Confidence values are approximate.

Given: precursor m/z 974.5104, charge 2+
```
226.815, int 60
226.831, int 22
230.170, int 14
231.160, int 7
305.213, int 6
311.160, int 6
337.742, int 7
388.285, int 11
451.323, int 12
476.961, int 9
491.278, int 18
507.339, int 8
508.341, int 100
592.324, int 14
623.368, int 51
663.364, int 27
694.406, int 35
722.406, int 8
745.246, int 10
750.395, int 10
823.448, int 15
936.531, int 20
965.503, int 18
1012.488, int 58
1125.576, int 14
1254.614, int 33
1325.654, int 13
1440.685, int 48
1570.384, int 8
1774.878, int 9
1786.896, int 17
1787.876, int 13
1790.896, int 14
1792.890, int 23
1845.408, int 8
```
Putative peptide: (+304.21)-GETASFDIEAN(+0.98)GK(+304.21)
Match probability: 0.99
Chemical formula: C72[13C]14H136N16[15N]4O30; Monoisotopic mass: 1947.0082 Da; Precursor mass error: -1.0 ppm; Explained intensity: 66%; Backbone bonds with an ion: 10 of 12; Neutral mass: 1947.006 Da; Order taken from the database: G1-E2, F6-D7
Annotated peaks: 305.213 [intact tag] | 451.323 [y_1+] | 491.278 [b_2+] | 508.341 [y_2+] | 592.324 [b_3+] | 623.368 [y_3+] | 663.364 [b_4+] | 694.406 [y_4+] | 750.395 [b_5+] | 823.448 [y_5+] | 936.531 [y_6+] | 965.503 [prec-H2O++] | 1012.488 [b_7+] | 1125.576 [b_8+] | 1254.614 [b_9+] | 1325.654 [b_10+] | 1440.685 [b_11+]

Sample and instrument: Proteins were cut into peptides with trypsin. Mass spectrometer: Orbitrap Fusion Lumos.